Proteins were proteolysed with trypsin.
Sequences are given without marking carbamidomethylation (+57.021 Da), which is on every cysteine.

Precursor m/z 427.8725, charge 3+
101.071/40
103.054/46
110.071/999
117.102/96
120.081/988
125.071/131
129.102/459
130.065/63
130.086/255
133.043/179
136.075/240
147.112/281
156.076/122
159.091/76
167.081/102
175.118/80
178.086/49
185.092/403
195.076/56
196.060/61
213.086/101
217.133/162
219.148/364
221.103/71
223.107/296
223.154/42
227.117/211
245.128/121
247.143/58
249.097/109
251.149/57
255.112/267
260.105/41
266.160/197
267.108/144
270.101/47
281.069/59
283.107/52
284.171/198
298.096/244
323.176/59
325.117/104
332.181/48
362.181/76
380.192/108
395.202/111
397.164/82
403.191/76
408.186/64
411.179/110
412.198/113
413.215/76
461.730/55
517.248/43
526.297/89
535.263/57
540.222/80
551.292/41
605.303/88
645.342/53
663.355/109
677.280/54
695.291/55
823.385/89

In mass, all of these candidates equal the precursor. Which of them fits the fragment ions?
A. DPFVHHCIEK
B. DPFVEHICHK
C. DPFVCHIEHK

Option C. Compare the matched b and y ions: 6 for A, 7 for B and 11 for C.

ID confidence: 0.99
Ions assigned: 110.071 Imm-H, 120.081 Imm-F, 129.102 y1-H2O, 130.086 y1-NH3, 133.043 Imm-C(cam), 147.112 y1, 185.092 a2, 195.076 b2-H2O, 213.086 b2, 217.133 int. PF-CO, 219.148 int. FV-CO, 223.154 int. HI-CO, 245.128 int. PF, 247.143 int. FV, 249.097 int. EH-H2O, 251.149 int. HI, 260.105 int. VC, 266.160 y2-H2O, 267.108 int. EH, 270.101 int. CH-CO, 284.171 y2, 298.096 int. CH, 323.176 y5-H2O^2, 332.181 y5^2, 362.181 int. HIE-H2O, 380.192 int. HIE, 395.202 y3-H2O, 397.164 int. VCH, 403.191 y6-H2O^2, 411.179 int. CHI, 412.198 y6^2, 413.215 y3, 461.730 y7^2, 517.248 int. HIEH, 526.297 y4, 535.263 y8^2, 540.222 int. CHIE, 645.342 y5-H2O, 663.355 y5, 823.385 y6